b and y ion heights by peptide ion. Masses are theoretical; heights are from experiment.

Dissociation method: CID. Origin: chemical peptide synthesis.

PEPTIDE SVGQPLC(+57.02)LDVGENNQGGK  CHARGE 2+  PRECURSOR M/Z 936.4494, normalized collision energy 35
```
> {372.188, 100} = b4
> {389.214, 30} = y4
> {503.257, 50} = y5
> {565.775, 10} = y11^2
> {582.325, 80} = b6
> {617.300, 100} = y6
> {742.355, 110} = b7
> {746.343, 60} = y7
> {750.859, 1000} = y14^2
> {803.364, 580} = y8
> {814.888, 70} = y15^2
> {843.399, 460} = y16^2
> {855.439, 80} = b8
> {892.933, 20} = y17^2
> {902.433, 260} = y9
> {970.466, 130} = b9
> {1017.460, 340} = y10
> {1069.535, 160} = b10
> {1126.556, 10} = b11
> {1130.544, 240} = y11
> {1255.599, 50} = b12
> {1290.574, 320} = y12
> {1369.642, 40} = b13
> {1403.658, 40} = y13
> {1483.685, 70} = b14
> {1500.711, 820} = y14
> {1611.743, 50} = b15
> {1668.765, 10} = b16
> {1725.786, 10} = b17
```

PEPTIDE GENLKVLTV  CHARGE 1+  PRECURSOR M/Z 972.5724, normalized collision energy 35
```
> {301.114, 40} = b3
> {414.198, 200} = b4
> {542.293, 130} = b5
> {559.381, 60} = y5
> {641.362, 680} = b6
> {672.465, 30} = y6
> {754.446, 1000} = b7
> {786.508, 50} = y7
> {855.493, 790} = b8
```

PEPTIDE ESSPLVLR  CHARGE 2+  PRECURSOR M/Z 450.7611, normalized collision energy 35
```
> {175.119, 70} = y1
> {288.203, 1000} = y2
> {299.208, 200} = y5^2
> {342.724, 60} = y6^2
> {387.271, 170} = y3
> {500.355, 20} = y4
> {597.408, 90} = y5
> {684.440, 40} = y6
```

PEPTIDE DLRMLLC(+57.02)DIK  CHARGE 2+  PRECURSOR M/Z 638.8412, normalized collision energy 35
```
> {260.197, 190} = y2
> {375.224, 20} = y3
> {385.219, 10} = b3
> {446.735, 40} = y7^2
> {509.246, 30} = b8^2
> {516.260, 20} = b4
> {524.786, 20} = y8^2
> {535.254, 40} = y4
> {565.788, 20} = b9^2
> {581.328, 1000} = y9^2
> {629.344, 240} = b5
> {648.339, 20} = y5
> {742.428, 60} = b6
> {761.423, 10} = y6
> {892.463, 30} = y7
> {902.459, 150} = b7
> {1017.486, 620} = b8
> {1130.570, 150} = b9
```

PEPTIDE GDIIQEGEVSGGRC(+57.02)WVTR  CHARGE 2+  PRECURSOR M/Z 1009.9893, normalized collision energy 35
```
> {561.314, 20} = y4
> {589.298, 50} = y10^2
> {682.330, 180} = y12^2
> {721.345, 40} = y5
> {746.852, 20} = y13^2
> {810.881, 20} = y14^2
> {842.389, 10} = b8
> {867.423, 20} = y15^2
> {923.965, 1000} = y16^2
> {981.479, 10} = y17^2
> {991.489, 50} = y8
> {1078.521, 10} = y9
> {1177.589, 30} = y10
> {1298.634, 20} = b13
> {1458.664, 20} = b14
> {1844.860, 10} = b17
```

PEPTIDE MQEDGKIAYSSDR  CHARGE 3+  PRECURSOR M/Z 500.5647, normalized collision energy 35
```
> {175.119, 40} = y1
> {232.609, 20} = y4^2
> {260.106, 170} = b2
> {314.140, 50} = y5^2
> {377.178, 50} = y3
> {389.149, 60} = b3
> {401.692, 20} = b7^2
> {406.201, 30} = y7^2
> {437.210, 90} = b8^2
> {464.210, 190} = y4
> {470.248, 40} = y8^2
> {518.742, 10} = b9^2
> {556.273, 150} = y10^2
> {561.197, 20} = b5
> {562.258, 20} = b10^2
> {620.794, 1000} = y11^2
> {627.273, 220} = y5
> {663.288, 40} = b12^2
> {684.823, 270} = y12^2
> {689.292, 40} = b6
> {698.310, 110} = y6
> {802.376, 20} = b7
> {811.394, 50} = y7
> {873.413, 30} = b8
```

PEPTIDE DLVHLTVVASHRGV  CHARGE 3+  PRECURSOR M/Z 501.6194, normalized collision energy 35
```
> {175.108, 20} = y2
> {229.118, 240} = b2
> {234.638, 20} = y4^2
> {278.154, 100} = y5^2
> {289.668, 20} = b5^2
> {313.672, 180} = y6^2
> {328.187, 220} = b3
> {331.209, 70} = y3
> {340.192, 10} = b6^2
> {363.206, 140} = y7^2
> {389.727, 40} = b7^2
> {412.741, 70} = y8^2
> {439.261, 100} = b8^2
> {463.264, 420} = y9^2
> {465.246, 90} = b4
> {468.268, 300} = y4
> {474.779, 130} = b9^2
> {518.295, 20} = b10^2
> {519.806, 180} = y10^2
> {555.300, 330} = y5
> {578.330, 60} = b5
> {588.336, 1000} = y11^2
> {626.337, 380} = y6
> {637.870, 790} = y12^2
> {664.875, 10} = b12^2
> {679.377, 70} = b6
> {693.386, 130} = b13^2
> {694.412, 90} = y13^2
> {725.405, 70} = y7
> {778.446, 150} = b7
> {877.514, 110} = b8
> {925.521, 30} = y9
> {948.551, 30} = b9
```

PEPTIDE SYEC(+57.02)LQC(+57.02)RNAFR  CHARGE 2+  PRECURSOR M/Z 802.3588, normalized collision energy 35
```
> {251.103, 60} = b2
> {322.187, 60} = y2
> {380.145, 50} = b3
> {393.224, 90} = y3
> {476.233, 20} = y7^2
> {507.267, 250} = y4
> {532.775, 80} = y8^2
> {540.176, 60} = b4
> {606.250, 10} = b9^2
> {612.790, 1000} = y9^2
> {641.769, 40} = b10^2
> {653.260, 60} = b5
> {663.369, 40} = y5
> {677.311, 80} = y10^2
> {715.303, 30} = b11^2
> {758.843, 60} = y11^2
> {781.319, 160} = b6
> {823.399, 20} = y6
> {941.349, 20} = b7
> {951.458, 20} = y7
> {1064.542, 20} = y8
> {1097.450, 150} = b8
> {1211.493, 70} = b9
> {1282.530, 130} = b10
> {1429.599, 340} = b11
```

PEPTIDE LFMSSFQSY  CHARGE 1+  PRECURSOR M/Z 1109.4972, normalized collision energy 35
```
> {392.200, 20} = b3
> {397.172, 70} = y3
> {479.232, 50} = b4
> {544.240, 120} = y4
> {566.264, 110} = b5
> {631.272, 100} = y5
> {713.333, 440} = b6
> {718.304, 200} = y6
> {841.391, 1000} = b7
> {849.345, 450} = y7
> {928.423, 990} = b8
> {996.413, 30} = y8
```

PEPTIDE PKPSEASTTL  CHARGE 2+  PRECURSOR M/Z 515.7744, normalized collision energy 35
```
> {226.155, 560} = b2
> {233.150, 270} = y2
> {334.197, 30} = y3
> {399.703, 20} = b8^2
> {410.240, 80} = b4
> {421.229, 70} = y4
> {450.227, 420} = b9^2
> {492.266, 170} = y5
> {539.282, 160} = b5
> {610.320, 310} = b6
> {621.309, 20} = y6
> {697.352, 170} = b7
> {798.399, 320} = b8
> {805.394, 1000} = y8
> {899.447, 120} = b9
> {933.489, 20} = y9
```

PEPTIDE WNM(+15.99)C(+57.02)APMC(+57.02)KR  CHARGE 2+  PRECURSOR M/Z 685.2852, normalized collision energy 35
```
> {301.130, 182} = b2
> {448.165, 182} = b3
> {463.245, 182} = y3
> {535.224, 818} = y8^2
> {592.246, 545} = y9^2
> {594.285, 91} = y4
> {598.229, 273} = b9^2
> {608.196, 182} = b4
> {691.338, 1000} = y5
> {762.375, 455} = y6
> {922.406, 636} = y7
> {1069.441, 273} = y8
> {1195.452, 182} = b9
```

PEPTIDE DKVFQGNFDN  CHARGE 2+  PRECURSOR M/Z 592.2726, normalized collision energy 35
```
> {244.129, 120} = b2
> {248.088, 110} = y2
> {343.198, 170} = b3
> {395.156, 220} = y3
> {468.732, 10} = b8^2
> {490.266, 560} = b4
> {509.199, 70} = y4
> {526.246, 110} = b9^2
> {534.759, 40} = y9^2
> {566.221, 1000} = y5
> {618.325, 760} = b5
> {675.346, 100} = b6
> {694.279, 560} = y6
> {789.389, 210} = b7
> {841.348, 330} = y7
> {936.457, 280} = b8
> {940.416, 440} = y8
> {1051.484, 530} = b9
```